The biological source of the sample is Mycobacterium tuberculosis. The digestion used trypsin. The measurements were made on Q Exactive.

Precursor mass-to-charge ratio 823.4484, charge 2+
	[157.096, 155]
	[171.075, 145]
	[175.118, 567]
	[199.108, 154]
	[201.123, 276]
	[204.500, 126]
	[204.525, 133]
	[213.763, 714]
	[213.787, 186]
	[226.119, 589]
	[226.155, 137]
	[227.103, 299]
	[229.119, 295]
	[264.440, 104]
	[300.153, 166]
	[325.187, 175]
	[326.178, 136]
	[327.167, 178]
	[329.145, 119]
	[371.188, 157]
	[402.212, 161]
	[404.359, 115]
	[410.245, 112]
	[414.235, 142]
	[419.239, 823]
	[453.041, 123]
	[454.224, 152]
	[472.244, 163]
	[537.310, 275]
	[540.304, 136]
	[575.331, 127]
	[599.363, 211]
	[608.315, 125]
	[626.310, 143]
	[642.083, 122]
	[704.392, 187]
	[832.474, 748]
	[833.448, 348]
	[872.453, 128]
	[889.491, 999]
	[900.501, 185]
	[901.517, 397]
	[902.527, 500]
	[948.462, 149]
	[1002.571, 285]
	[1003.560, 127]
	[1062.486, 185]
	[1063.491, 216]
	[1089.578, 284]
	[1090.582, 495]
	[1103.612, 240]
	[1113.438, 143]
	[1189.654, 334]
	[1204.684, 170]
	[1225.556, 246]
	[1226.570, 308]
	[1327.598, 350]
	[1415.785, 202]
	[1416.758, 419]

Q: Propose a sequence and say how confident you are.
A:
1) AALDATTIGPPTPPPAR (99%)

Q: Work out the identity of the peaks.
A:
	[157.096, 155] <n/a>
	[171.075, 145] <n/a>
	[175.118, 567] <y1>
	[199.108, 154] <n/a>
	[201.123, 276] <n/a>
	[204.500, 126] <n/a>
	[204.525, 133] <n/a>
	[213.763, 714] <n/a>
	[213.787, 186] <n/a>
	[226.119, 589] <n/a>
	[226.155, 137] <n/a>
	[227.103, 299] <n/a>
	[229.119, 295] <n/a>
	[264.440, 104] <n/a>
	[300.153, 166] <int. ALD>
	[325.187, 175] <n/a>
	[326.178, 136] <y3-NH3>
	[327.167, 178] <n/a>
	[329.145, 119] <n/a>
	[371.188, 157] <b4>
	[402.212, 161] <n/a>
	[404.359, 115] <n/a>
	[410.245, 112] <n/a>
	[414.235, 142] <n/a>
	[419.239, 823] <n/a>
	[453.041, 123] <n/a>
	[454.224, 152] <n/a>
	[472.244, 163] <n/a>
	[537.310, 275] <y5>
	[540.304, 136] <n/a>
	[575.331, 127] <n/a>
	[599.363, 211] <n/a>
	[608.315, 125] <n/a>
	[626.310, 143] <b7-H2O>
	[642.083, 122] <n/a>
	[704.392, 187] <n/a>
	[832.474, 748] <y8>
	[833.448, 348] <n/a>
	[872.453, 128] <y9-NH3>
	[889.491, 999] <y9>
	[900.501, 185] <n/a>
	[901.517, 397] <n/a>
	[902.527, 500] <n/a>
	[948.462, 149] <n/a>
	[1002.571, 285] <y10>
	[1003.560, 127] <n/a>
	[1062.486, 185] <n/a>
	[1063.491, 216] <n/a>
	[1089.578, 284] <n/a>
	[1090.582, 495] <n/a>
	[1103.612, 240] <y11>
	[1113.438, 143] <n/a>
	[1189.654, 334] <n/a>
	[1204.684, 170] <y12>
	[1225.556, 246] <n/a>
	[1226.570, 308] <n/a>
	[1327.598, 350] <n/a>
	[1415.785, 202] <n/a>
	[1416.758, 419] <n/a>

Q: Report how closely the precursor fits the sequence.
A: Using the theoretical m/z of 823.4490, one obtains an error of -0.8 ppm.